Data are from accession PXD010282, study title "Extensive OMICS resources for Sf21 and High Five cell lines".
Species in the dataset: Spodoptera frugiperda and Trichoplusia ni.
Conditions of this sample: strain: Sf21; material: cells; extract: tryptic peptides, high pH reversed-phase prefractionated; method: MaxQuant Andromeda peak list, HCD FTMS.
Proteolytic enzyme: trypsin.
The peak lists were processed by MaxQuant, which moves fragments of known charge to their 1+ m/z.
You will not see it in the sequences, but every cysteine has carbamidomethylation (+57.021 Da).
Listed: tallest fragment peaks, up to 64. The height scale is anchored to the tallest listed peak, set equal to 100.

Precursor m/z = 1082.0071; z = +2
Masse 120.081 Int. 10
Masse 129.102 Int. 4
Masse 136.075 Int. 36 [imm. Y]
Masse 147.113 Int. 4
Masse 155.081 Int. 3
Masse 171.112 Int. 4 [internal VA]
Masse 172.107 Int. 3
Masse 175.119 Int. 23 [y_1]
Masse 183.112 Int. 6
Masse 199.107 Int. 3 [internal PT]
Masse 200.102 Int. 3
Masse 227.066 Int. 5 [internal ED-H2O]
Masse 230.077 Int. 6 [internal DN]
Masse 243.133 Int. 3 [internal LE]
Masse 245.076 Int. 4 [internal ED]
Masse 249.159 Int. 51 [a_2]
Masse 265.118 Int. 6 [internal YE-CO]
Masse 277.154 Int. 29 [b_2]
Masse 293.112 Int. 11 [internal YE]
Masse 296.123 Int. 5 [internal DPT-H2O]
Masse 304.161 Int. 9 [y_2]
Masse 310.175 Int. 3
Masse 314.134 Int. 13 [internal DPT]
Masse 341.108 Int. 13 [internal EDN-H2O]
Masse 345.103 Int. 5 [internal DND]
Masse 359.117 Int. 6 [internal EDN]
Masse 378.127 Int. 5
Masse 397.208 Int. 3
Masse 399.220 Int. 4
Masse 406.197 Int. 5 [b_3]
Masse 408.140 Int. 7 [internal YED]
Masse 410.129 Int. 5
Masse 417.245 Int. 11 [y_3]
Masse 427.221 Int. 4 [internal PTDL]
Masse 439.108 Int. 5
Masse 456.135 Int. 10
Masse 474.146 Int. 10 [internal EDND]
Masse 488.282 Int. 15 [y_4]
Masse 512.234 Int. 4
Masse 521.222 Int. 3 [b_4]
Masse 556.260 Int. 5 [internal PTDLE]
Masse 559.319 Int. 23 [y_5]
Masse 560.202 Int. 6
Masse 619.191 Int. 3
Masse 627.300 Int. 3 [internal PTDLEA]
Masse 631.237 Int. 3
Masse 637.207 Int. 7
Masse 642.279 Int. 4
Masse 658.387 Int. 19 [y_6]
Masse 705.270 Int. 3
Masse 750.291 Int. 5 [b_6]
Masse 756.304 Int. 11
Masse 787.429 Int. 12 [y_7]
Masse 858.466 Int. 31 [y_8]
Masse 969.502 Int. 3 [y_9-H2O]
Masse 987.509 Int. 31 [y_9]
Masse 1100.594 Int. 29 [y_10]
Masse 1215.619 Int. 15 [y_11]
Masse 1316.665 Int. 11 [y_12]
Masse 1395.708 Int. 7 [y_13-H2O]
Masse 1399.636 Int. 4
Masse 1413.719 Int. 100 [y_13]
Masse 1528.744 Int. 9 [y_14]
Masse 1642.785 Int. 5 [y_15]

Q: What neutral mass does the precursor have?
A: 2162.000 Da [(m/z − 1.00728) × 2].

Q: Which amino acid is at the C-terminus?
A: Arginine, i.e. R.

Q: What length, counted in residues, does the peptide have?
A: Its length is 19 residues.

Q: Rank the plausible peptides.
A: LYEDNDPTDLEAEVAALER
Confidence: 0.99

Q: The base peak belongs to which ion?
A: The peak at m/z 1413.719 comes from y_13, that is, the last 13 residues (PTDLEAEVAALER), charge 1+.

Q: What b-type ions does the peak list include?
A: b2, b3, b4 and b6.